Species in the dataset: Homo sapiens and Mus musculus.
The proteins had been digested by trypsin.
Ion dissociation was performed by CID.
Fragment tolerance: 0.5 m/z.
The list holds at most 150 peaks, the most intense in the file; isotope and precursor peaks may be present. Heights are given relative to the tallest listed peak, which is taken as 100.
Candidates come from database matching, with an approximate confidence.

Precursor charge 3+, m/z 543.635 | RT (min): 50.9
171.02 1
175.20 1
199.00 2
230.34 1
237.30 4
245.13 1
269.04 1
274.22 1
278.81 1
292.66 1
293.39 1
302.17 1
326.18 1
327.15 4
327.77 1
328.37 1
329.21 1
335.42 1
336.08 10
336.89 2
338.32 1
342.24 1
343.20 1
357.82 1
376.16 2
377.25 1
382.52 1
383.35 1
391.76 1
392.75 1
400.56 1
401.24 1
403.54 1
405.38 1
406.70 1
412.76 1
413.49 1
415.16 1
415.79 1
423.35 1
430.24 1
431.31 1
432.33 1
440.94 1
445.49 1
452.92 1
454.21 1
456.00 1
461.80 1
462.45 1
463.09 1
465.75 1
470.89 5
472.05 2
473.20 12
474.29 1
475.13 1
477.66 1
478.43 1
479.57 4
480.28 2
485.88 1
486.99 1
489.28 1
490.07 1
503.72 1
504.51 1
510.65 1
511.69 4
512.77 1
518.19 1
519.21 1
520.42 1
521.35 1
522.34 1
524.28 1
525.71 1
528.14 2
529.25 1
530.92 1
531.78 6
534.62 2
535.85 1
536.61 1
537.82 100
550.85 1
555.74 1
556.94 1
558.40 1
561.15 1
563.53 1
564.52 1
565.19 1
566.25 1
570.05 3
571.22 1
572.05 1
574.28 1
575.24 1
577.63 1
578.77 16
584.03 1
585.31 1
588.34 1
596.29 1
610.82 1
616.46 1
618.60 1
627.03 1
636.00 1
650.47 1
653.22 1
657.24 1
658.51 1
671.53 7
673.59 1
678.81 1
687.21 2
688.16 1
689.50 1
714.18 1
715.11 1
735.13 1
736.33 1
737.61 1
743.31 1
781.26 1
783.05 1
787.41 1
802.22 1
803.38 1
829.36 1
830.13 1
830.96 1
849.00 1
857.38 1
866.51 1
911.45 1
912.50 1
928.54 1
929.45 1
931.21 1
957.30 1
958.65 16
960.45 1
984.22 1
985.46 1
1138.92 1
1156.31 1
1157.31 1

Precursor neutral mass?
1627.883 Da [(m/z − 1.00728) × 3].

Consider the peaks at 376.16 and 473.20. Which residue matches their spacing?
The interval measures 97.04 and matches proline (P), residue mass 97.05.

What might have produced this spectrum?
* (+229.16)-LEGQGDEPTPK(+229.16), 0.99

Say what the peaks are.
p-H2O 3+: 537.82
b9 2+: 578.77
b7: 958.65
y2: 473.20
y4 2+: 336.08
y4: 671.53
b7-H2O 2+: 470.89
y2 2+: 237.30
b7 2+: 479.57
y1: 376.16
b8 2+: 528.14
y2 13C: 474.29
y1 13C: 377.25

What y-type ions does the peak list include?
y1, y2 and y4.

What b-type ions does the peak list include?
b7, b8 and b9.